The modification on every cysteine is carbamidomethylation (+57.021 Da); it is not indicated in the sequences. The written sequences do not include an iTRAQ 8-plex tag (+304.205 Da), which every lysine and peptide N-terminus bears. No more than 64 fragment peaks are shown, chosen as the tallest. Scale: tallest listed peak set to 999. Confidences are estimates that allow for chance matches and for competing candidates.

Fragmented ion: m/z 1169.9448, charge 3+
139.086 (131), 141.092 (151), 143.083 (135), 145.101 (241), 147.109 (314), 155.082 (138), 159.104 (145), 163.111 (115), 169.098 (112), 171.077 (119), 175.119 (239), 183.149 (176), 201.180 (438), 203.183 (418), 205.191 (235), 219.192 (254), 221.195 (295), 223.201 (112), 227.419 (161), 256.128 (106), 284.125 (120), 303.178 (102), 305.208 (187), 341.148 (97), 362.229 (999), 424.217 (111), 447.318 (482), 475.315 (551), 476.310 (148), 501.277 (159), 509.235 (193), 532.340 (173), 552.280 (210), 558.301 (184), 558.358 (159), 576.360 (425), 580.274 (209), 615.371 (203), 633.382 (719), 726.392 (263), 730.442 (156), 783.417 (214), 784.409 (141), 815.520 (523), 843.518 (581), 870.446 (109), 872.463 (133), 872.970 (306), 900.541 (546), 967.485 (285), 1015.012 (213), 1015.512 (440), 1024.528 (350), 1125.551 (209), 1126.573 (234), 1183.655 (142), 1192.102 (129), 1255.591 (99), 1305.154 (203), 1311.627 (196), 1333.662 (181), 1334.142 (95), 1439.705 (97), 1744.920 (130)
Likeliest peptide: GLTGPIGP[+15.9949]P[+15.9949]GPAGAP[+15.9949]GDKGETGPSGPAGPTGAR
Conf.: leaning
Neutral mass: 3506.813 Da
Interpreted peaks:
362.229 b1
633.382 b4
843.518 b6
475.315 b2
900.541 b7
815.520 a6
447.318 a2
1015.512 y19++ 13C
576.360 b3
1024.528 y12
967.485 y11
726.392 y8
175.119 y1
783.417 y9
1015.012 y19++
1125.551 y13
615.371 b4-H2O
1311.627 y15
509.235 internal P[+15.9949]P[+15.9949]GPAG
558.301 y6
558.358 b3-H2O
501.277 y5
730.442 b5
1183.655 b10
155.082 internal GP
143.083 internal GP[+15.9949]-CO
872.463 y16++
284.125 internal GP[+15.9949]P[+15.9949]
171.077 internal GP[+15.9949]
169.098 internal PA
424.217 internal PAGPT
870.446 y10
256.128 internal TGP
303.178 y3

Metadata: Sample organism: Capra hircus. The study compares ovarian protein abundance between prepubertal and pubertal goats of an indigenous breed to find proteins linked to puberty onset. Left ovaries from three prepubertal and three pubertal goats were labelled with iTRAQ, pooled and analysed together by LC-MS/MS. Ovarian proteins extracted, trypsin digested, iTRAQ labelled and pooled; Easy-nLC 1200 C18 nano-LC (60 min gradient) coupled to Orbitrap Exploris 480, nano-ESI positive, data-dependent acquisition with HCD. For digestion, trypsin was used.